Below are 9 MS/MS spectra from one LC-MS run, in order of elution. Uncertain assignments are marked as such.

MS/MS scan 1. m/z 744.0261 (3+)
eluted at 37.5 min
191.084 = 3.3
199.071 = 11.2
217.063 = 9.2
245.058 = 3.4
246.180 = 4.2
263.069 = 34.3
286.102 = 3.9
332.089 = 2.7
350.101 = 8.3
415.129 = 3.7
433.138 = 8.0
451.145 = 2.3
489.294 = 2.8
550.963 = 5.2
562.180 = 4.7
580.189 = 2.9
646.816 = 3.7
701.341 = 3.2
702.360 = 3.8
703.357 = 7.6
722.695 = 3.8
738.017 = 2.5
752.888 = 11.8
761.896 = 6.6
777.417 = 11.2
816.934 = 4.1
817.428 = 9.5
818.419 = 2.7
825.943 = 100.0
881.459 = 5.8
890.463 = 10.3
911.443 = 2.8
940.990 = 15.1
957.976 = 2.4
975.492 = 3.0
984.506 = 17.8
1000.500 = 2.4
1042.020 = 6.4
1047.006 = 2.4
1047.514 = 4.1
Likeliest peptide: M(ox)DSTEPPYSQK(me)RYEEIVK
Probability correct: 0.25
Other possibilities: M(ox)DSTEPPYSQKR(me)YEEIVK [0.10]
The doubt is over which residue is modified.
Ions assigned (best match):
191.084 = 3.3 = unassigned
199.071 = 11.2 = b2-CH4SO
217.063 = 9.2 = unassigned
245.058 = 3.4 = b2-H2O
246.180 = 4.2 = y2
263.069 = 34.3 = b2
286.102 = 3.9 = b3-CH4SO
332.089 = 2.7 = b3-H2O
350.101 = 8.3 = b3
415.129 = 3.7 = unassigned
433.138 = 8.0 = b4-H2O
451.145 = 2.3 = b4
489.294 = 2.8 = unassigned
550.963 = 5.2 = unassigned
562.180 = 4.7 = b5-H2O
580.189 = 2.9 = b5
646.816 = 3.7 = unassigned
701.341 = 3.2 = unassigned
702.360 = 3.8 = unassigned
703.357 = 7.6 = unassigned
722.695 = 3.8 = p-CH4SO 3+
738.017 = 2.5 = p-H2O 3+
752.888 = 11.8 = unassigned
761.896 = 6.6 = unassigned
777.417 = 11.2 = y12 2+
816.934 = 4.1 = y13-H2O 2+
817.428 = 9.5 = y13-NH3 2+
818.419 = 2.7 = unassigned
825.943 = 100.0 = y13 2+
881.459 = 5.8 = y14-H2O 2+
890.463 = 10.3 = y14 2+
911.443 = 2.8 = unassigned
940.990 = 15.1 = y15 2+
957.976 = 2.4 = unassigned
975.492 = 3.0 = y16-H2O 2+
984.506 = 17.8 = y16 2+
1000.500 = 2.4 = unassigned
1042.020 = 6.4 = y17 2+
1047.006 = 2.4 = unassigned
1047.514 = 4.1 = unassigned

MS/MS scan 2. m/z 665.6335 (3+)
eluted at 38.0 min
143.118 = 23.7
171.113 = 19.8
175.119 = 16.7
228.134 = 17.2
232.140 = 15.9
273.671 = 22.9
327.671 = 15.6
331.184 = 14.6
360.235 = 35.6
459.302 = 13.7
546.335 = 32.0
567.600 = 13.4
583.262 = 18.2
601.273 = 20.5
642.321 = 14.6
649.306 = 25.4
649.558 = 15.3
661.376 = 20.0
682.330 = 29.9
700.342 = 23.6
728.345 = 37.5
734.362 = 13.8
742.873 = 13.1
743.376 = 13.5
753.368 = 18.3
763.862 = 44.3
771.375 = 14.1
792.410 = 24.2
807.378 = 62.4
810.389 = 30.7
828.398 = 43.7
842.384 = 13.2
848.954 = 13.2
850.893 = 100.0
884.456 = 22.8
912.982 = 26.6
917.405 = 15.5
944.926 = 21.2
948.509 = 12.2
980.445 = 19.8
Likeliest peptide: RRNQAIYAAVDDDDDDAA with an M+1 precursor
Probability correct: 0.50
Ions assigned:
143.118 = 23.7 = unassigned
171.113 = 19.8 = unassigned
175.119 = 16.7 = unassigned
228.134 = 17.2 = unassigned
232.140 = 15.9 = unassigned
273.671 = 22.9 = unassigned
327.671 = 15.6 = unassigned
331.184 = 14.6 = unassigned
360.235 = 35.6 = unassigned
459.302 = 13.7 = unassigned
546.335 = 32.0 = unassigned
567.600 = 13.4 = unassigned
583.262 = 18.2 = unassigned
601.273 = 20.5 = unassigned
642.321 = 14.6 = unassigned
649.306 = 25.4 = unassigned
649.558 = 15.3 = unassigned
661.376 = 20.0 = unassigned
682.330 = 29.9 = unassigned
700.342 = 23.6 = unassigned
728.345 = 37.5 = unassigned
734.362 = 13.8 = unassigned
742.873 = 13.1 = unassigned
743.376 = 13.5 = unassigned
753.368 = 18.3 = unassigned
763.862 = 44.3 = unassigned
771.375 = 14.1 = unassigned
792.410 = 24.2 = unassigned
807.378 = 62.4 = unassigned
810.389 = 30.7 = unassigned
828.398 = 43.7 = unassigned
842.384 = 13.2 = unassigned
848.954 = 13.2 = unassigned
850.893 = 100.0 = b15-H2O 2+
884.456 = 22.8 = unassigned
912.982 = 26.6 = unassigned
917.405 = 15.5 = b16 2+
944.926 = 21.2 = unassigned
948.509 = 12.2 = unassigned
980.445 = 19.8 = unassigned

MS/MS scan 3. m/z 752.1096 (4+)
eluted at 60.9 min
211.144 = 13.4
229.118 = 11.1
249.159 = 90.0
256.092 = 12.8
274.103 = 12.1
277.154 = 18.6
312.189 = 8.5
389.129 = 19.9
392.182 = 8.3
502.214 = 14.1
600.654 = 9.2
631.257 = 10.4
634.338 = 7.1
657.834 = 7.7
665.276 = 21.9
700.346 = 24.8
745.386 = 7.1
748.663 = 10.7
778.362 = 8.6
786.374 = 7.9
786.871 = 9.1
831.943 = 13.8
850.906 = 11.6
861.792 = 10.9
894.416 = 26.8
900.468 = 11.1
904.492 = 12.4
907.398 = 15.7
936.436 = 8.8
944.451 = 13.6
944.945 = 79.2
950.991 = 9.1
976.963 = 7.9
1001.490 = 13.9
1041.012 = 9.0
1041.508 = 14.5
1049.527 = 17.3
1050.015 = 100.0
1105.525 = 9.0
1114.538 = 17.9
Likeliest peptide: YIDSADLEPITSQEEPVRYHEAWQ(deam)K
Probability correct: 0.75
Ions assigned:
211.144 = 13.4 = internal PI
229.118 = 11.1 = internal ID
249.159 = 90.0 = a2
256.092 = 12.8 = internal DSA-H2O
274.103 = 12.1 = internal DSA
277.154 = 18.6 = b2
312.189 = 8.5 = unassigned
389.129 = 19.9 = internal DSAD
392.182 = 8.3 = b3
502.214 = 14.1 = unassigned
600.654 = 9.2 = unassigned
631.257 = 10.4 = unassigned
634.338 = 7.1 = unassigned
657.834 = 7.7 = y10 2+
665.276 = 21.9 = b6
700.346 = 24.8 = y17 3+
745.386 = 7.1 = unassigned
748.663 = 10.7 = unassigned
778.362 = 8.6 = b7
786.374 = 7.9 = unassigned
786.871 = 9.1 = y12 2+
831.943 = 13.8 = unassigned
850.906 = 11.6 = y13 2+
861.792 = 10.9 = unassigned
894.416 = 26.8 = y14 2+
900.468 = 11.1 = unassigned
904.492 = 12.4 = unassigned
907.398 = 15.7 = b8
936.436 = 8.8 = y15-NH3 2+
944.451 = 13.6 = unassigned
944.945 = 79.2 = y15 2+
950.991 = 9.1 = unassigned
976.963 = 7.9 = unassigned
1001.490 = 13.9 = y16 2+
1041.012 = 9.0 = y17-H2O 2+
1041.508 = 14.5 = y17-NH3 2+
1049.527 = 17.3 = unassigned
1050.015 = 100.0 = y17 2+
1105.525 = 9.0 = y18-H2O 2+
1114.538 = 17.9 = y18 2+

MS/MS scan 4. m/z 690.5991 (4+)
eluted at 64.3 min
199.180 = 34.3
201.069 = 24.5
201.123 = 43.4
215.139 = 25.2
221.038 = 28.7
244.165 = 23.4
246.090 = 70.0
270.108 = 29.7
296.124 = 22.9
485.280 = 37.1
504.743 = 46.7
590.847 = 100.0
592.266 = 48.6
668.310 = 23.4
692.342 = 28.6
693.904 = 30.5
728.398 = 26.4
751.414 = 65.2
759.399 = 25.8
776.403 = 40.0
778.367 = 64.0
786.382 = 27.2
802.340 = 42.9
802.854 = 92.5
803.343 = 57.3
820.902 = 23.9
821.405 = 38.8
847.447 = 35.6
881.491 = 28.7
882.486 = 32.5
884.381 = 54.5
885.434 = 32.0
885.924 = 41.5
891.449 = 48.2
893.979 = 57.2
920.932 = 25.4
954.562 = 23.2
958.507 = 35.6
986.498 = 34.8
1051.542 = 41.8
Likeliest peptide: MNINGQWEGEVN(deam)GRKGLFPFTHVK
Probability correct: 0.85
Mass error: +0.8 ppm
Explained intensity: 20%
Cleavages seen: 7 of 23
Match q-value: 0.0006
Residues whose order the peaks leave open: M1-N2, I3-Q6, G9-V11, G13-F18, P19-K24
Ions assigned:
199.180 = 34.3 = unassigned
201.069 = 24.5 = unassigned
201.123 = 43.4 = unassigned
215.139 = 25.2 = unassigned
221.038 = 28.7 = unassigned
244.165 = 23.4 = unassigned
246.090 = 70.0 = b2
270.108 = 29.7 = unassigned
296.124 = 22.9 = unassigned
485.280 = 37.1 = unassigned
504.743 = 46.7 = unassigned
590.847 = 100.0 = unassigned
592.266 = 48.6 = unassigned
668.310 = 23.4 = unassigned
692.342 = 28.6 = unassigned
693.904 = 30.5 = y12 2+
728.398 = 26.4 = y6
751.414 = 65.2 = y13 2+
759.399 = 25.8 = unassigned
776.403 = 40.0 = unassigned
778.367 = 64.0 = unassigned
786.382 = 27.2 = unassigned
802.340 = 42.9 = unassigned
802.854 = 92.5 = unassigned
803.343 = 57.3 = unassigned
820.902 = 23.9 = unassigned
821.405 = 38.8 = unassigned
847.447 = 35.6 = unassigned
881.491 = 28.7 = unassigned
882.486 = 32.5 = unassigned
884.381 = 54.5 = unassigned
885.434 = 32.0 = unassigned
885.924 = 41.5 = unassigned
891.449 = 48.2 = unassigned
893.979 = 57.2 = y16 2+
920.932 = 25.4 = unassigned
954.562 = 23.2 = unassigned
958.507 = 35.6 = y17 2+
986.498 = 34.8 = unassigned
1051.542 = 41.8 = y18 2+

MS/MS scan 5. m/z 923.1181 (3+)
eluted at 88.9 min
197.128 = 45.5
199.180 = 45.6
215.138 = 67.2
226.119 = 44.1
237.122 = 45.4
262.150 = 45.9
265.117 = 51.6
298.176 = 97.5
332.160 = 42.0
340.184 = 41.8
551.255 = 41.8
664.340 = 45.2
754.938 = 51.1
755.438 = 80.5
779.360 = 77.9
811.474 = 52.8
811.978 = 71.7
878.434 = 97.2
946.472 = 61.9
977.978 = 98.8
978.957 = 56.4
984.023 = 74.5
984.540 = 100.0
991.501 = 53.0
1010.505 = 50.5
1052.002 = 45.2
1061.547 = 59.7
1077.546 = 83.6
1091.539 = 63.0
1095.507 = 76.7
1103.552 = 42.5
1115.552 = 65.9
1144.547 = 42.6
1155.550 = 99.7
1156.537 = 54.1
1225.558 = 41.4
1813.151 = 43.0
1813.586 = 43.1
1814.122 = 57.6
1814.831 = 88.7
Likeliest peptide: ITTYVSFPLELDMTPFM(ox)ASSKESR with an M+1 precursor
Probability correct: 0.60
Ions assigned:
197.128 = 45.5 = b2-H2O
199.180 = 45.6 = unassigned
215.138 = 67.2 = b2
226.119 = 44.1 = unassigned
237.122 = 45.4 = unassigned
262.150 = 45.9 = y2
265.117 = 51.6 = unassigned
298.176 = 97.5 = b3-H2O
332.160 = 42.0 = internal SFP
340.184 = 41.8 = internal PLE
551.255 = 41.8 = unassigned
664.340 = 45.2 = unassigned
754.938 = 51.1 = unassigned
755.438 = 80.5 = unassigned
779.360 = 77.9 = unassigned
811.474 = 52.8 = unassigned
811.978 = 71.7 = unassigned
878.434 = 97.2 = unassigned
946.472 = 61.9 = unassigned
977.978 = 98.8 = unassigned
978.957 = 56.4 = unassigned
984.023 = 74.5 = unassigned
984.540 = 100.0 = unassigned
991.501 = 53.0 = unassigned
1010.505 = 50.5 = unassigned
1052.002 = 45.2 = unassigned
1061.547 = 59.7 = unassigned
1077.546 = 83.6 = unassigned
1091.539 = 63.0 = y10-CH4SO
1095.507 = 76.7 = unassigned
1103.552 = 42.5 = unassigned
1115.552 = 65.9 = unassigned
1144.547 = 42.6 = y20 2+
1155.550 = 99.7 = y10
1156.537 = 54.1 = unassigned
1225.558 = 41.4 = unassigned
1813.151 = 43.0 = unassigned
1813.586 = 43.1 = unassigned
1814.122 = 57.6 = unassigned
1814.831 = 88.7 = unassigned

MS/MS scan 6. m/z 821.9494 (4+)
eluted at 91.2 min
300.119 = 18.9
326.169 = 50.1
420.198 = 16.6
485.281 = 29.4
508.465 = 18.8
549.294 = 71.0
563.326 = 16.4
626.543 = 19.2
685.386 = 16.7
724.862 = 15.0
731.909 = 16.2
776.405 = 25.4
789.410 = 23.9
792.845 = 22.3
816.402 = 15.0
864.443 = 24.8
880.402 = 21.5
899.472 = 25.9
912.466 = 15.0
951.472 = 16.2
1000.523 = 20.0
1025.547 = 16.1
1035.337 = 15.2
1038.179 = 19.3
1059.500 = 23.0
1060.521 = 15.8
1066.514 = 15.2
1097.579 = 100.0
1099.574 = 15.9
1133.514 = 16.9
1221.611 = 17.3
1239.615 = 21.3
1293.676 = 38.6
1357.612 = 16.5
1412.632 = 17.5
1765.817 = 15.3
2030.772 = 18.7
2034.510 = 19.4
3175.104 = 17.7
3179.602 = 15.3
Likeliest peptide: STEPELIQVKSELPLDPLPVPTEEGNPLLK with an M+2 precursor
Probability correct: 0.60
Ions assigned:
300.119 = 18.9 = b3-H2O
326.169 = 50.1 = internal PLD
420.198 = 16.6 = unassigned
485.281 = 29.4 = unassigned
508.465 = 18.8 = unassigned
549.294 = 71.0 = y10 2+
563.326 = 16.4 = unassigned
626.543 = 19.2 = unassigned
685.386 = 16.7 = unassigned
724.862 = 15.0 = unassigned
731.909 = 16.2 = unassigned
776.405 = 25.4 = b14 2+
789.410 = 23.9 = unassigned
792.845 = 22.3 = unassigned
816.402 = 15.0 = unassigned
864.443 = 24.8 = unassigned
880.402 = 21.5 = unassigned
899.472 = 25.9 = y8
912.466 = 15.0 = unassigned
951.472 = 16.2 = unassigned
1000.523 = 20.0 = y9
1025.547 = 16.1 = unassigned
1035.337 = 15.2 = unassigned
1038.179 = 19.3 = unassigned
1059.500 = 23.0 = unassigned
1060.521 = 15.8 = unassigned
1066.514 = 15.2 = unassigned
1097.579 = 100.0 = y10
1099.574 = 15.9 = unassigned
1133.514 = 16.9 = unassigned
1221.611 = 17.3 = unassigned
1239.615 = 21.3 = unassigned
1293.676 = 38.6 = y12
1357.612 = 16.5 = unassigned
1412.632 = 17.5 = unassigned
1765.817 = 15.3 = unassigned
2030.772 = 18.7 = unassigned
2034.510 = 19.4 = unassigned
3175.104 = 17.7 = unassigned
3179.602 = 15.3 = unassigned

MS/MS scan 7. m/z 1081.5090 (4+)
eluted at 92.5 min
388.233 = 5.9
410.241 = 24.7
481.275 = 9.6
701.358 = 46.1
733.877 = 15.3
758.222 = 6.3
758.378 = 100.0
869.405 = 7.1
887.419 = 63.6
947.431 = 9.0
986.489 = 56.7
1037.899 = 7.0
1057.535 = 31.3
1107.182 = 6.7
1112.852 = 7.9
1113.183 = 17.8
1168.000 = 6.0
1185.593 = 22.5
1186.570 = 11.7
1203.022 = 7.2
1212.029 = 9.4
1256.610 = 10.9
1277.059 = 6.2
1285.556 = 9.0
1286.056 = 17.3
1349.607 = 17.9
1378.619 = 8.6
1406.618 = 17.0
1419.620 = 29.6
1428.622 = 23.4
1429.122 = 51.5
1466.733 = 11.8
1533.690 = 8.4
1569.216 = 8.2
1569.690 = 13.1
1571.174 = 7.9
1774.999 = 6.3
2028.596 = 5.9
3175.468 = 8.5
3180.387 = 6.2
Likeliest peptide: EMQENDASMRDVVFNYLHATAFQGTPLAQAVEGPSENVR with an M+1 precursor
Probability correct: 0.85
Explained intensity: 85%
Cleavages seen: 12 of 38
Residues whose order the peaks leave open: E1-A21, G24-T25, P26-L27, P34-E36, N37-R39
Ions assigned:
388.233 = 5.9 = y3
410.241 = 24.7 = internal PLAQ
481.275 = 9.6 = internal PLAQA
701.358 = 46.1 = y6
733.877 = 15.3 = y14 2+
758.222 = 6.3 = unassigned
758.378 = 100.0 = y7
869.405 = 7.1 = y8-H2O
887.419 = 63.6 = y8
947.431 = 9.0 = unassigned
986.489 = 56.7 = y9
1037.899 = 7.0 = unassigned
1057.535 = 31.3 = y10
1107.182 = 6.7 = unassigned
1112.852 = 7.9 = b30 3+
1113.183 = 17.8 = b30 3+ M+1
1168.000 = 6.0 = b20-NH3 2+
1185.593 = 22.5 = y11
1186.570 = 11.7 = unassigned
1203.022 = 7.2 = b21-H2O 2+
1212.029 = 9.4 = b21 2+
1256.610 = 10.9 = y12
1277.059 = 6.2 = b22-NH3 2+
1285.556 = 9.0 = b22 2+
1286.056 = 17.3 = b22 2+ M+1
1349.607 = 17.9 = b23 2+
1378.619 = 8.6 = unassigned
1406.618 = 17.0 = unassigned
1419.620 = 29.6 = b25-H2O 2+
1428.622 = 23.4 = b25 2+
1429.122 = 51.5 = b25 2+ M+1
1466.733 = 11.8 = y14
1533.690 = 8.4 = b27 2+
1569.216 = 8.2 = b28 2+
1569.690 = 13.1 = unassigned
1571.174 = 7.9 = unassigned
1774.999 = 6.3 = unassigned
2028.596 = 5.9 = unassigned
3175.468 = 8.5 = unassigned
3180.387 = 6.2 = unassigned

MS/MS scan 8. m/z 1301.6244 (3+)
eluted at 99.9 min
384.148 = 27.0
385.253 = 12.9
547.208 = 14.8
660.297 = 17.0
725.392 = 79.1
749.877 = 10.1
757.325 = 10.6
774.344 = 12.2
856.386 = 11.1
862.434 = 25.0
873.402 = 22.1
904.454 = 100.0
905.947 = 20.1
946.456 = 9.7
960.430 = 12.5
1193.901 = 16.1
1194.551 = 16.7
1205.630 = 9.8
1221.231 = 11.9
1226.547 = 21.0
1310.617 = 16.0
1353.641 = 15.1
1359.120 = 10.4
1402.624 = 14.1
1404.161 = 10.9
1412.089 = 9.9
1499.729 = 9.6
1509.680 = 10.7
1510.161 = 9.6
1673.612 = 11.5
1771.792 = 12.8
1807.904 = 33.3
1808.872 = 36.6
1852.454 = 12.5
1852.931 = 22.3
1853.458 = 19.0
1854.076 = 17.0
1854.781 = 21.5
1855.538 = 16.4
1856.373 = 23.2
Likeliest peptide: LLPNGDYLNVSPSDAVTTGT(ph)PPDFFSAALHPGGEPLR
Probability correct: 0.20
Other possibilities: LLPNGDYLNVSPS(ph)DAVTTGTPPDFFSAALHPGGEPLR [0.10]; LLPNGDYLNVSPSDAVT(ph)TGTPPDFFSAALHPGGEPLR [0.10]; LLPNGDYLNVSPSDAVTT(ph)GTPPDFFSAALHPGGEPLR [0.10]
The doubt is over which residue is modified.
Ions assigned (best match):
384.148 = 27.0 = internal PNGD
385.253 = 12.9 = y3
547.208 = 14.8 = internal PNGDY
660.297 = 17.0 = internal PNGDYL
725.392 = 79.1 = y7
749.877 = 10.1 = y14 2+
757.325 = 10.6 = unassigned
774.344 = 12.2 = unassigned
856.386 = 11.1 = unassigned
862.434 = 25.0 = y8
873.402 = 22.1 = unassigned
904.454 = 100.0 = y17 2+
905.947 = 20.1 = unassigned
946.456 = 9.7 = unassigned
960.430 = 12.5 = unassigned
1193.901 = 16.1 = unassigned
1194.551 = 16.7 = unassigned
1205.630 = 9.8 = unassigned
1221.231 = 11.9 = unassigned
1226.547 = 21.0 = unassigned
1310.617 = 16.0 = y25 2+
1353.641 = 15.1 = y27-H3PO4 2+
1359.120 = 10.4 = y26 2+
1402.624 = 14.1 = y27 2+
1404.161 = 10.9 = unassigned
1412.089 = 9.9 = unassigned
1499.729 = 9.6 = unassigned
1509.680 = 10.7 = unassigned
1510.161 = 9.6 = unassigned
1673.612 = 11.5 = unassigned
1771.792 = 12.8 = unassigned
1807.904 = 33.3 = y17
1808.872 = 36.6 = unassigned
1852.454 = 12.5 = unassigned
1852.931 = 22.3 = unassigned
1853.458 = 19.0 = unassigned
1854.076 = 17.0 = unassigned
1854.781 = 21.5 = unassigned
1855.538 = 16.4 = unassigned
1856.373 = 23.2 = b36-NH3 2+

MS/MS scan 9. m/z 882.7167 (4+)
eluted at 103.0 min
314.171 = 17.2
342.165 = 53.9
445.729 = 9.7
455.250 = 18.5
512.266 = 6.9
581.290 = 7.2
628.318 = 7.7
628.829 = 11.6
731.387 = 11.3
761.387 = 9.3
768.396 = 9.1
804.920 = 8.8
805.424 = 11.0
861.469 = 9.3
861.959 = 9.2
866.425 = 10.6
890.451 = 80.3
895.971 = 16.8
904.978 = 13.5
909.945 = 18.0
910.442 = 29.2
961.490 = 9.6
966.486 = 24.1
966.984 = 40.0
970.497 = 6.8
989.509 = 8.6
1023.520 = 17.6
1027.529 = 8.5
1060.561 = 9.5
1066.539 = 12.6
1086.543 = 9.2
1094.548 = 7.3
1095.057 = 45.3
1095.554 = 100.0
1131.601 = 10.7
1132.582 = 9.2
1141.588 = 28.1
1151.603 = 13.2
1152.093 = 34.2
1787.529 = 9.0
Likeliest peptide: LLEQGLRHSQDLAFLSMLNDIAAVPATAMPFR with an M+2 precursor
Probability correct: 0.90
Explained intensity: 33%
Cleavages seen: 10 of 31
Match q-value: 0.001
Residues whose order the peaks leave open: L1-A13, L18-D20, P25-R32
Ions assigned:
314.171 = 17.2 = unassigned
342.165 = 53.9 = unassigned
445.729 = 9.7 = y8 2+
455.250 = 18.5 = unassigned
512.266 = 6.9 = unassigned
581.290 = 7.2 = unassigned
628.318 = 7.7 = unassigned
628.829 = 11.6 = unassigned
731.387 = 11.3 = b13 2+
761.387 = 9.3 = b20 3+
768.396 = 9.1 = unassigned
804.920 = 8.8 = b14 2+
805.424 = 11.0 = b14 2+ M+1
861.469 = 9.3 = b15 2+
861.959 = 9.2 = unassigned
866.425 = 10.6 = unassigned
890.451 = 80.3 = y8
895.971 = 16.8 = b16-H2O 2+
904.978 = 13.5 = b16 2+
909.945 = 18.0 = unassigned
910.442 = 29.2 = unassigned
961.490 = 9.6 = b17-H2O 2+
966.486 = 24.1 = unassigned
966.984 = 40.0 = unassigned
970.497 = 6.8 = b17 2+
989.509 = 8.6 = y9
1023.520 = 17.6 = unassigned
1027.529 = 8.5 = unassigned
1060.561 = 9.5 = y10
1066.539 = 12.6 = unassigned
1086.543 = 9.2 = unassigned
1094.548 = 7.3 = unassigned
1095.057 = 45.3 = unassigned
1095.554 = 100.0 = unassigned
1131.601 = 10.7 = y11
1132.582 = 9.2 = b20-H2O 2+
1141.588 = 28.1 = b20 2+
1151.603 = 13.2 = unassigned
1152.093 = 34.2 = unassigned
1787.529 = 9.0 = unassigned

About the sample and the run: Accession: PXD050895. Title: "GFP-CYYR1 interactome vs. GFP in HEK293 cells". Material from Homo sapiens was analysed. Experimental condition: strain: HEK293; material: cell lysate; extract: GFP-Trap affinity pull-down. Protease used: trypsin. Tandem mass spectra were obtained on Q Exactive HF-X by means of HCD fragmentation.